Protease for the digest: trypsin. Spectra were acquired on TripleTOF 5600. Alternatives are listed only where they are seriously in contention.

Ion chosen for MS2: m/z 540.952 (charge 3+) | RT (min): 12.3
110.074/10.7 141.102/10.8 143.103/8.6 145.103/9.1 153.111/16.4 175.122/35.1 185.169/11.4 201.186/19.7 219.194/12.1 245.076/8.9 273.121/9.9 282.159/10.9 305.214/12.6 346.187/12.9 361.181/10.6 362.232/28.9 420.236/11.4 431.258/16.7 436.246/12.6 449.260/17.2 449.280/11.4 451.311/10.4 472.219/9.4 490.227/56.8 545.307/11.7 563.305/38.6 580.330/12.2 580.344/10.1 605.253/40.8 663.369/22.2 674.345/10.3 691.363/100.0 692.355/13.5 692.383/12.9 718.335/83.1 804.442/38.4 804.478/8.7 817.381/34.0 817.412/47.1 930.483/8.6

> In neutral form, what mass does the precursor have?
That works out to 1619.834 Da: (m/z − 1.00728) × 3.

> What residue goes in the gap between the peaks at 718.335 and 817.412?
The peaks are 99.077 apart, matching valine (V) with residue mass 99.068.

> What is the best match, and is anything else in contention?
  [+304.2054]-GSNQLVLDEADR 99%

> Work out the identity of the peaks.
691.363 b4, 718.335 y6, 490.227 y4, 817.412 y7, 605.253 y5, 563.305 b3, 804.442 b5, 175.122 y1, 362.232 b1, 663.369 a4, 449.260 b2, 431.258 b2-H2O, 545.307 b3-H2O, 361.181 y3, 674.345 b4-NH3, 273.121 y2-NH3, 472.219 y4-H2O, 245.076 int. DE, 930.483 y8

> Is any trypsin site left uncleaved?
It has none.

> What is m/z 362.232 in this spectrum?
The m/z 362.232 peak is b1, meaning the first residue (G), charge 1+.

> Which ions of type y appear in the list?
y1, y3, y4, y5, y6, y7 and y8.